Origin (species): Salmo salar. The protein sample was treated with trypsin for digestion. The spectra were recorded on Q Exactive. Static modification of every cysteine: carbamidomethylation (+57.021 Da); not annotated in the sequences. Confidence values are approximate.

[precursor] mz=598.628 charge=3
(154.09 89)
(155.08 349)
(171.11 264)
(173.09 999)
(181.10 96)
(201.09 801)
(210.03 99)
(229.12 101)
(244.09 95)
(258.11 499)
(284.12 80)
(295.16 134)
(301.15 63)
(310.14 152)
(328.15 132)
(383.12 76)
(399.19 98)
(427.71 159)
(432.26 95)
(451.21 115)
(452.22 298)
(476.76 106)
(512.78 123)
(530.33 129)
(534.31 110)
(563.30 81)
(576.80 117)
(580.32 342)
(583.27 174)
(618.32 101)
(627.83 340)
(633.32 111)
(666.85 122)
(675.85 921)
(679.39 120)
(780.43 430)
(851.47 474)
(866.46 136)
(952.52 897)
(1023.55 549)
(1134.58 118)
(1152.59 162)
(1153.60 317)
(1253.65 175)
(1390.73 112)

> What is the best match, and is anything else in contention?
AEGADPTEATATVKYNR (high)

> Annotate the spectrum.
173.09  a2
201.09  b2
244.09  GAD internal
258.11  b3
284.12  ADP internal
310.14  PTE-H2O internal
328.15  PTE internal
452.22  y3
476.76  y8++
563.30  y4-NH3
576.80  y10++
580.32  y4
618.32  y11-H2O++
666.85  y12-H2O++
675.85  y12++
679.39  y5
780.43  y6
851.47  y7
952.52  y8
1023.55  y9
1134.58  y10-H2O
1152.59  y10
1253.65  y11

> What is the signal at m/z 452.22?
Ion: y3. m/z: 452.22. Corresponds to the last 3 residues (YNR), charge 1+.

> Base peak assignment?
The peak at m/z 173.09 belongs to a2, i.e. the first 2 residues (AE), charge 1+, minus CO.

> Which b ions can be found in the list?
b2 and b3.

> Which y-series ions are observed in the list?
y3, y4, y5, y6, y7, y8, y9, y10, y11 and y12.